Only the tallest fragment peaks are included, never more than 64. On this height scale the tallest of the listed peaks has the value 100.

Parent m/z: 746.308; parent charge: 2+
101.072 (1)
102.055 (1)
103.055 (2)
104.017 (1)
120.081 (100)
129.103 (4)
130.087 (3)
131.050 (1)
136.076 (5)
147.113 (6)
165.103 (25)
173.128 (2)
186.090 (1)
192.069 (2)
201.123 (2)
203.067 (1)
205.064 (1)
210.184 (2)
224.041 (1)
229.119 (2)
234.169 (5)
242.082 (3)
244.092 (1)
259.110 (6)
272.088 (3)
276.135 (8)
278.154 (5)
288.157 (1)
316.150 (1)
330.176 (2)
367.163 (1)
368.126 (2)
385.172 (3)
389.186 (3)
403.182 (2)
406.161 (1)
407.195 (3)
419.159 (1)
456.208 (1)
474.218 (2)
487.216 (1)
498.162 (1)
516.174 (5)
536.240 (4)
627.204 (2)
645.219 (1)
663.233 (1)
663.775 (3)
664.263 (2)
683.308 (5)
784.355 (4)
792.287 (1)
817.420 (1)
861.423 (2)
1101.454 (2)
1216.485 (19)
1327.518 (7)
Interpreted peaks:
120.081 → immonium F
1216.485 → y10
276.135 → b2
147.113 → y1
259.110 → b2-NH3
278.154 → y2
683.308 → y5
136.076 → immonium Y
129.103 → y1-H2O
784.355 → y6
536.240 → y4
663.775 → y11-H2O++
407.195 → y3
130.087 → y1-NH3
389.186 → y3-H2O
1101.454 → y9
664.263 → y11-NH3++
474.218 → y7++
244.092 → int QD
406.161 → int FEE
792.287 → b7-NH3
419.159 → int N[Ammonia-loss]GYT
102.055 → immonium E
101.072 → immonium Q
Possible sequences:
#1 FQDN[Ammonia-loss]GYTFEEMK [medium, 70%]
#2 none of these [very low, 30%]

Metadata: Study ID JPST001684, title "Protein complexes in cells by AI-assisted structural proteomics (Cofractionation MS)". Species sampled: Bacillus subtilis subsp. subtilis str. 168. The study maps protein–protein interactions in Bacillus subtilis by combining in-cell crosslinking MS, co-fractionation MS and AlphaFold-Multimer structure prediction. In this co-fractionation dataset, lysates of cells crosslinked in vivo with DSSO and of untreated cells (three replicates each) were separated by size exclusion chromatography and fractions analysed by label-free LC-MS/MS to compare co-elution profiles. Digestion enzyme: trypsin. Tandem mass spectra were obtained on Q Exactive.